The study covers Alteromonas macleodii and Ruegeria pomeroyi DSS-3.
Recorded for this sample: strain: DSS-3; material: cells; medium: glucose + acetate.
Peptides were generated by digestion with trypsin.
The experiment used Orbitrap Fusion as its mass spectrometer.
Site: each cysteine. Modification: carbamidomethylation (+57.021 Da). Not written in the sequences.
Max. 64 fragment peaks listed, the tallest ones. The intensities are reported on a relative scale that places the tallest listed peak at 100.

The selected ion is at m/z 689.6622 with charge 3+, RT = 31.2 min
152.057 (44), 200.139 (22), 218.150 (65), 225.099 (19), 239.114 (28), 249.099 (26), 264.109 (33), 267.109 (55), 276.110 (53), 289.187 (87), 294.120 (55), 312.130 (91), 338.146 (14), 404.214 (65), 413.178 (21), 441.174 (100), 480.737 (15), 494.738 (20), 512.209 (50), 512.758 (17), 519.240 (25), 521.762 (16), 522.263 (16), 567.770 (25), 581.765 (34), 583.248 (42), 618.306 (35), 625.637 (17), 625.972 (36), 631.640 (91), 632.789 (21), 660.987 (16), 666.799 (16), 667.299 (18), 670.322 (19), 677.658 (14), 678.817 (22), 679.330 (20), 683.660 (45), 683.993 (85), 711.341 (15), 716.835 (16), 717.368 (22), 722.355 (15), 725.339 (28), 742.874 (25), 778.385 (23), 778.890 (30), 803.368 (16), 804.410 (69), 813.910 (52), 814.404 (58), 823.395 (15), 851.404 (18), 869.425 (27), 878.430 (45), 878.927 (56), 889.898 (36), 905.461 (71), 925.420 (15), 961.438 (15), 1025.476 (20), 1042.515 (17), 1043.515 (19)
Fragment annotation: y_2 = 218.15, y_3 = 289.19, y_4 = 404.21, y_5 = 519.24, y_6 = 618.31, y_8 = 804.41, y_9 = 905.46, y_10 = 1042.52, y_10 2+ = 521.76, y_13 2+ = 678.82, y_14 2+ = 742.87, y_15 2+ = 778.39, y_16 2+ = 813.91, y_17 2+ = 878.43, y_18 3+ = 631.64, b_3 = 312.13, b_4 = 441.17, b_5 = 512.21, b_6 = 583.25, b_7 = 711.34, b_11 2+ = 581.77, b_14 2+ = 725.34, b_17 2+ = 889.90, b_18 2+ = 925.42, y_2-H2O = 200.14, y_10-H2O 2+ = 512.76, y_17-H2O 2+ = 869.43, b_3-H2O = 294.12, b_13-H2O 2+ = 666.80, b_13-NH3 2+ = 667.30, a_4 = 413.18, precursor-H2O 3+ = 683.66, precursor-NH3 3+ = 683.99, internal SH = 225.10, internal HT = 239.11, internal HE-H2O = 249.10, internal HE = 267.11, internal HEA = 338.15, y_10 2+ iso1 = 522.26, y_15 2+ iso1 = 778.89, y_17 2+ iso1 = 878.93, y_10 iso1 = 1043.52
Top hit: SSHEAAKGQEHTSVVDDAAK - almost certain, 99%
Mods: none
Matched intensity: 76%
Cleavages seen: 14 of 19
Source protein: ATP synthase epsilon chain (atpC, Q5LNP2)
Species: Ruegeria pomeroyi
Stretches of unproven order: G8-E10, S13-V14, A19-K20